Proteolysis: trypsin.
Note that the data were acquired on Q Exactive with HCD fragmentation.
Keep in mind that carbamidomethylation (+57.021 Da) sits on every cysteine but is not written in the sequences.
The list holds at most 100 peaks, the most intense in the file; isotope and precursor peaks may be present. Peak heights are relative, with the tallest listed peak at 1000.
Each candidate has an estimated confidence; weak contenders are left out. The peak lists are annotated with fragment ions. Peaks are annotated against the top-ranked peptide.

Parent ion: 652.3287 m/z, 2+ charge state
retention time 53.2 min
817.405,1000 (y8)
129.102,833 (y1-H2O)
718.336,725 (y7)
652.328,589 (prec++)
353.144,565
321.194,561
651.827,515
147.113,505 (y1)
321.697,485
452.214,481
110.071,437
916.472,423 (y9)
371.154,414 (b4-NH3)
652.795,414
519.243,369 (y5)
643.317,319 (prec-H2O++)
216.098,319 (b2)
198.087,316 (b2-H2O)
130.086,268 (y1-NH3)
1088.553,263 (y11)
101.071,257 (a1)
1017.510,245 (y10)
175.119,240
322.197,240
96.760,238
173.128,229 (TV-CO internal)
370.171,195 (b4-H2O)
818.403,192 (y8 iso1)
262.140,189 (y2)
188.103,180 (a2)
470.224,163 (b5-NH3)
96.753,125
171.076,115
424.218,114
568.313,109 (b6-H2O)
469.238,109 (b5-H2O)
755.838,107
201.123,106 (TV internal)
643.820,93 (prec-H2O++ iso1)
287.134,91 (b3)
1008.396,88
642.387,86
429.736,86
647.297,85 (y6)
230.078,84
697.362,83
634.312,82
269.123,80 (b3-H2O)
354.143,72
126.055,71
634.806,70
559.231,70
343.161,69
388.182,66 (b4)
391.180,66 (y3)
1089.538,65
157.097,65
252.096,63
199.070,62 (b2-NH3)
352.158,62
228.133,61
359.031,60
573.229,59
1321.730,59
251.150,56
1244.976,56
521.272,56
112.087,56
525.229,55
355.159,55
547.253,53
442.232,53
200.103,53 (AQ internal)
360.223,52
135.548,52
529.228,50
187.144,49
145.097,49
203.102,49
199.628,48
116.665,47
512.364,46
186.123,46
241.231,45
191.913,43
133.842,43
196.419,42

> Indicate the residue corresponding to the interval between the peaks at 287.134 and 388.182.
The residue mass of threonine (T) is 101.048, which matches the gap of 101.048.

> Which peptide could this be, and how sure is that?
QSATVVAQGAEDK
Confidence in the match: very high

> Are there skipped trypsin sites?
None present.

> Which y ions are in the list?
y1, y2, y3, y5, y6, y7, y8, y9, y10 and y11.

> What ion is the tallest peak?
m/z 817.405 is labelled y8, which refers to the last 8 residues (VAQGAEDK), charge 1+.